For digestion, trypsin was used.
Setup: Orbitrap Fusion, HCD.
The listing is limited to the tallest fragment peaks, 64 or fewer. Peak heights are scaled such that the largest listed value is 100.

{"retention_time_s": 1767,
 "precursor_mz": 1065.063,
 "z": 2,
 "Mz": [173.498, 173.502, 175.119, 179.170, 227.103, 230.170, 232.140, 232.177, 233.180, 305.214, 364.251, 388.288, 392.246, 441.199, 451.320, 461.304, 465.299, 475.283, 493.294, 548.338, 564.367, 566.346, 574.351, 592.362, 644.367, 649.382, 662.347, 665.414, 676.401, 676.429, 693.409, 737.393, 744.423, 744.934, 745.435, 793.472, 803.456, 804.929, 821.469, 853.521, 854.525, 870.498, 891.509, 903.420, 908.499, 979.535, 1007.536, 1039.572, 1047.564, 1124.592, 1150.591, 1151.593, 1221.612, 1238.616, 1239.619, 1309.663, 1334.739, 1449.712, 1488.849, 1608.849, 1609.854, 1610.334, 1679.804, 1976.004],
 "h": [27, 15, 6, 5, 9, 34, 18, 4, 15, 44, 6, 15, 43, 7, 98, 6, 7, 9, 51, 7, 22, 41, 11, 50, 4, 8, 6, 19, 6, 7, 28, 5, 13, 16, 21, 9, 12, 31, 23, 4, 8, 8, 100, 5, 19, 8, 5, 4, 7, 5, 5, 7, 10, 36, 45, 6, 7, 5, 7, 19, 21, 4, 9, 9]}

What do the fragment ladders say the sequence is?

Precursor (2+) at m/z 1065.063: neutral mass 2128.111 Da.

For the y series, read from the C-terminus and start from water plus a proton (19.018):
y1 451.320: +432.302 = K(+304.21)
y2 566.346: +115.026 = D
y3 665.414: +99.068 = V
y5 891.509: +226.095 = maybe E + P; order not shown
y 1150.591: +259.082 = maybe C(+57.02) + V, or M + Q; order not shown
Step from the last y ion to MH+: 978.53 = a stretch of undetermined residues

The b series is read from the N-terminus and starts from a proton (1.007):
b1 392.246: +391.239 = S with the terminal +304.21
b2 493.294: +101.048 = T
b3 592.362: +99.068 = V
b4 693.409: +101.047 = T
b5 821.469: +128.060 = Q
b6 908.499: +87.030 = S
b7 979.535: +71.036 = A
b 1238.616: +259.081 = maybe C(+57.02) + V, or M + Q; order not shown

So far the sequence reads [+304.2071]-STVTQSA[gap 259.081][gap 226.095]VDK[+304.2071], with masses in place of the unread parts.

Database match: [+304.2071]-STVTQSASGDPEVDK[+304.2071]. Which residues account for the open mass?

Gap 259.081 -> SGD (259.080)
Gap 226.095 -> PE (226.095)
The peptide's calculated mass is 2128.114 Da.

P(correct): 0.99
Peak identities: y(5) at 891.509, y(1) at 451.320, b(2) at 493.294, b(3) at 592.362, b(10) iso1 at 1239.619, cleaved tag at 305.214, b(1) at 392.246, y(2) at 566.346, b(10) at 1238.616, b(4) at 693.409, b(5) at 821.469, a(3) at 564.367, y(3) at 665.414, b(6) at 908.499, b(5)-H2O at 803.456, b(3)-H2O at 574.351, a(5) at 793.472, internal-PE at 227.103, b(2)-H2O at 475.283, b(7) at 979.535, a(2) at 465.299, internal-DPEV at 441.199, y(8) iso1 at 1151.593, y(2)-H2O at 548.338, a(1) at 364.251, y(8) at 1150.591